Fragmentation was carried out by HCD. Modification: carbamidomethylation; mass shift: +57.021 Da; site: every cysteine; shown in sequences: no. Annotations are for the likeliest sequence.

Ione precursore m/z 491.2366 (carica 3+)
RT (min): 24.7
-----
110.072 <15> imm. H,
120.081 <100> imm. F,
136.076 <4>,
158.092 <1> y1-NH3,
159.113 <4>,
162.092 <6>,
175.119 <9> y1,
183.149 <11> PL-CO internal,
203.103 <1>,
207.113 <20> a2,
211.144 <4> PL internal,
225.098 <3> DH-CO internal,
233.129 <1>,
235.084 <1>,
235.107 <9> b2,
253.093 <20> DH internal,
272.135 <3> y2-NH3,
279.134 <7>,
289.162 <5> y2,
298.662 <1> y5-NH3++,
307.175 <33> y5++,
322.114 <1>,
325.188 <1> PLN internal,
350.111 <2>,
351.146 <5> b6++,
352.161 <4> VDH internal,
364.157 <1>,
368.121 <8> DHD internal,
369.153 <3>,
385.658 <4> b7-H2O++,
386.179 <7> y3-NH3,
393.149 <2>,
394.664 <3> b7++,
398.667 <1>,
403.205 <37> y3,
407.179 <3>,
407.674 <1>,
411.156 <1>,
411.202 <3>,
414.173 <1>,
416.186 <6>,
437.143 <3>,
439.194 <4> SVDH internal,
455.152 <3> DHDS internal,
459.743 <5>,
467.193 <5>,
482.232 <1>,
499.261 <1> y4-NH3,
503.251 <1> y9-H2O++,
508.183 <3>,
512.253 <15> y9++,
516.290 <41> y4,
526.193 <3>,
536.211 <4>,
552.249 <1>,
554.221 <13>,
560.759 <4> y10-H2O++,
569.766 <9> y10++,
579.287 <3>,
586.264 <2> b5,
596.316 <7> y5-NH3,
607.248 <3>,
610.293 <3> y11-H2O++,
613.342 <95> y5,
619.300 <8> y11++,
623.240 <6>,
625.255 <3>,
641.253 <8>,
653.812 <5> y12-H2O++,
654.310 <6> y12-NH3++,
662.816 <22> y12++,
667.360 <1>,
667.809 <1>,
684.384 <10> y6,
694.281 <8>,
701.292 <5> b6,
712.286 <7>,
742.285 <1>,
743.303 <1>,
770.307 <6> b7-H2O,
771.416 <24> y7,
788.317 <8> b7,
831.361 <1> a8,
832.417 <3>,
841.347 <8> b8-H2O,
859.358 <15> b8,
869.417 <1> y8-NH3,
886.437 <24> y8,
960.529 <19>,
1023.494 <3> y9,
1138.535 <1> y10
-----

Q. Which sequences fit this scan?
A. FSVDHDSAPLNNR (0.99)